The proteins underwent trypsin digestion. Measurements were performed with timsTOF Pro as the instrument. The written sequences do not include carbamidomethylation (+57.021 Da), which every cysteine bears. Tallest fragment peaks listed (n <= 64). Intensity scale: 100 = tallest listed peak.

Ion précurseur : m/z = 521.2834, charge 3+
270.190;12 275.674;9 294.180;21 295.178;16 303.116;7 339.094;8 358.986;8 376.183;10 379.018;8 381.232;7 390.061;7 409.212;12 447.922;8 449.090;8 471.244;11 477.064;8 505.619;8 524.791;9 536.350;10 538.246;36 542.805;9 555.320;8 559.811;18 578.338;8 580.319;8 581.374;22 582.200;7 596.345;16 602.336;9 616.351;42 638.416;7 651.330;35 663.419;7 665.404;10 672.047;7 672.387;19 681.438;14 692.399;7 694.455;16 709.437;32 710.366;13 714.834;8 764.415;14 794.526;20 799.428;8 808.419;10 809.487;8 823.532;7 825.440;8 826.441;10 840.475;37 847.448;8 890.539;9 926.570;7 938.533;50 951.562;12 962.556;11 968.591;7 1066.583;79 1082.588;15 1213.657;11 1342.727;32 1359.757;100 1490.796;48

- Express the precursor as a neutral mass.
  Subtract 1.00728 from the m/z and multiply the result by 3: 1560.828 Da.

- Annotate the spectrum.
  294.180 is y2 +FK, 538.246 is y4 +ED, 651.330 is y5 +I, 764.415 is y6 +L, 559.811 is y9^2 +RPT, 616.351 is y10^2 +L, 1359.757 is y11 +Q, 1490.796 is y12 +M, 847.448 is y7-H2O, 1342.727 is y11-NH3, 471.244 is int. LIED

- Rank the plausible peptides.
  AMQLRPTLIEDFK (99%)

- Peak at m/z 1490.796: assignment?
  m/z 1490.796 is labelled y12, which refers to the last 12 residues (MQLRPTLIEDFK), charge 1+.

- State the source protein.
  Protein AMBP (ambp, A0A6P6KS87, Carassius auratus), residues 152 to 164 (shared; other genes: 2).

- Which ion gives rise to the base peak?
  m/z 1359.757 represents y11, namely the last 11 residues (QLRPTLIEDFK), charge 1+.